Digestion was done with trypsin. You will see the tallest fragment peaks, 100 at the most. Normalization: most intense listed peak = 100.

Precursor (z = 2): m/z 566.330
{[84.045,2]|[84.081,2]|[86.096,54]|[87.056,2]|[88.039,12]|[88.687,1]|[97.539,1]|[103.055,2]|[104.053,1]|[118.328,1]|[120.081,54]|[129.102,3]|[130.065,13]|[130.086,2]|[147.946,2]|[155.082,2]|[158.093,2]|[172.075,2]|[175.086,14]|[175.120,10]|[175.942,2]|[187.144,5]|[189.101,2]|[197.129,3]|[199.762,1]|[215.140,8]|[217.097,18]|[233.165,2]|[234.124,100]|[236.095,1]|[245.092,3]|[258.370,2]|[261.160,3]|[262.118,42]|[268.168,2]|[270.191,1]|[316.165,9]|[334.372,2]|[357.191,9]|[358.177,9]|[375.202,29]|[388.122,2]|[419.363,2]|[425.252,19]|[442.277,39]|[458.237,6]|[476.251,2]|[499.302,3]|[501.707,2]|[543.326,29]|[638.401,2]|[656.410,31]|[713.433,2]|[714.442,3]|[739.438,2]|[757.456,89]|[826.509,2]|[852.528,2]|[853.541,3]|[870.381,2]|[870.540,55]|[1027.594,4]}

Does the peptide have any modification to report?
No reportable modification.

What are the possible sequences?
NFLTLTPGIR, probability 0.99

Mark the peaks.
[(175.120, "y1"), (442.277, "y4"), (543.326, "y5"), (656.410, "y6"), (757.456, "y7"), (870.540, "y8"), (262.118, "b2"), (375.202, "b3"), (476.251, "b4"), (158.093, "y1-NH3"), (270.191, "y2-H2O"), (425.252, "y4-NH3"), (638.401, "y6-H2O"), (852.528, "y8-H2O"), (245.092, "b2-NH3"), (357.191, "b3-H2O"), (358.177, "b3-NH3"), (458.237, "b4-H2O"), (87.056, "a1"), (234.124, "a2"), (155.082, "int(PG)"), (187.144, "int(LT-CO)"), (197.129, "int(LT-H2O)"), (215.140, "int(LT)"), (233.165, "int(FL-CO)"), (261.160, "int(FL)"), (268.168, "int(PGI)"), (86.096, "L/I immonium"), (120.081, "F immonium")]

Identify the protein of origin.
Orotidine 5'-phosphate decarboxylase (DD751_00405, A0A496H8R1, Helicobacter pylori), residues 169 to 178; the same sequence is also encoded elsewhere (other genes: 1).

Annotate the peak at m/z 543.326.
m/z 543.326 is y5: the last 5 residues (TPGIR), charge 1+.